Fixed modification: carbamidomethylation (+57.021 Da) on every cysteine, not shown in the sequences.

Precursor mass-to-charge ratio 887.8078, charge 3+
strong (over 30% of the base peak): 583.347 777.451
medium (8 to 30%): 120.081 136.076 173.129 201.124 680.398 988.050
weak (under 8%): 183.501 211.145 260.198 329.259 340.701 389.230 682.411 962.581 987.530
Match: SLMEDIGIQDIKDIEALPPPPEIK, about even
Neutral mass: 2660.402 Da
Interpreted peaks:
mz,ion
173.129,a2
201.124,b2
211.145,internal-LP
260.198,y2
340.701,y6^2+
389.230,y7^2+
583.347,y5
680.398,y6
777.451,y7

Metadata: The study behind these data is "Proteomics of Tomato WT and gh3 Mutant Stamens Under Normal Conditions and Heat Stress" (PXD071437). The sample analysed here came from Solanum lycopersicum. Sample details: strain: Micro-Tom; material: stamens from 10 mm floral buds. The digest was prepared with trypsin. Data were collected on Q Exactive.